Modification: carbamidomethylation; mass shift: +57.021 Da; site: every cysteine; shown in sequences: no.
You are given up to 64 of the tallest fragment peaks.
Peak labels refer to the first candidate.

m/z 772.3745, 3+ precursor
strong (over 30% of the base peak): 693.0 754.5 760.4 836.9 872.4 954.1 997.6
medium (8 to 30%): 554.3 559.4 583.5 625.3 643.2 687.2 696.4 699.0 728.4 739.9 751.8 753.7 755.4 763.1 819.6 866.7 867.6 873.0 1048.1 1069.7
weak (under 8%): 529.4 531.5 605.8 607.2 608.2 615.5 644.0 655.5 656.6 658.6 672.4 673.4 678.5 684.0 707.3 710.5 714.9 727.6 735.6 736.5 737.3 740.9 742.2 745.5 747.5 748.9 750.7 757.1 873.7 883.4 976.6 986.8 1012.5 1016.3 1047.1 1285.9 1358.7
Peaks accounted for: [(625.3, "y5+"), (819.6, "y7+ +PP"), (836.9, "y15++"), (872.4, "y16++ +A"), (954.1, "y17++ +Y"), (997.6, "y18++ +S"), (1048.1, "y19++ +T"), (753.7, "y20+++ +Y"), (643.2, "b6+"), (748.9, "b14++"), (607.2, "y5-H2O+"), (554.3, "b5-H2O+"), (739.9, "b14-H2O++")]
Candidates:
* GYTSYAPQYEGHAAPPDEILK[Label:13C(6)15N(2)] (0.90)
Modifications: a heavy SILAC label on K21
Formula: C99[13C]6H151N23[15N]2O34
Calculated monoisotopic mass: 2314.0997 Da
Error: +0.8 ppm
Explained intensity: 43%
Protein: Carboxylesterase (NWMN_0748, A0A0H3K7L4)
Organism: Staphylococcus aureus
Order not fixed by the main ion series: P7-A14, D17-K21

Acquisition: Species of origin: Staphylococcus aureus subsp. aureus str. Newman. The digestion used trypsin. The spectra were recorded with CID fragmentation. The fragment scans are low resolution (about ±0.5 m/z).